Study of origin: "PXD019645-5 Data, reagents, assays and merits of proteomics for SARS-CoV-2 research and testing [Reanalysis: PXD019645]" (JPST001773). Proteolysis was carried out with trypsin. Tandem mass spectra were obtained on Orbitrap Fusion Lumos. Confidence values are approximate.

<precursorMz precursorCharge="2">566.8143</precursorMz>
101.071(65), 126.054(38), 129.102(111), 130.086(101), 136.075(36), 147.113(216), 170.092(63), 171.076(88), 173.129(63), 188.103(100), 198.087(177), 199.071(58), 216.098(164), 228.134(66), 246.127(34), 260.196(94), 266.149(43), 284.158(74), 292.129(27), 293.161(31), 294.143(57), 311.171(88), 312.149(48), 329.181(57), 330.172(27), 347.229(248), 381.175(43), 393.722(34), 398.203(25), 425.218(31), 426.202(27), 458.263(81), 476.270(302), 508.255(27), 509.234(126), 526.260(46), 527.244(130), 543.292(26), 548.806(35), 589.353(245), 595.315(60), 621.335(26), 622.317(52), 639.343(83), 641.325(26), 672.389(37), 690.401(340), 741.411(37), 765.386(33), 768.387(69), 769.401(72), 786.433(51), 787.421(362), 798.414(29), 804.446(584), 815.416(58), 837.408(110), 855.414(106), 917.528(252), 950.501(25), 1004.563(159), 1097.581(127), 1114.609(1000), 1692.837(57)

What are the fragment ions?
804.446 y7, 787.421 y7-NH3, 690.401 y6, 476.270 y4, 917.528 y8, 347.229 y3, 589.353 y5, 147.113 y1, 198.087 b2-H2O, 216.098 b2, 1004.563 y9, 527.244 b5-NH3, 129.102 y1-H2O, 855.414 b8-H2O, 130.086 y1-NH3, 188.103 a2, 260.196 y2, 311.171 b3-H2O, 639.343 b6-H2O, 458.263 y4-H2O, 768.387 b7-H2O, 228.134 int(IN), 101.071 a1, 199.071 b2-NH3, 329.181 b3, 786.433 y7-H2O, 526.260 b5-H2O, 672.389 y6-H2O, 393.722 y7-H2O 2+, 425.218 b4-H2O, 426.202 b4-NH3

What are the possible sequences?
QSINTIESLK
Certainty: very high, 99%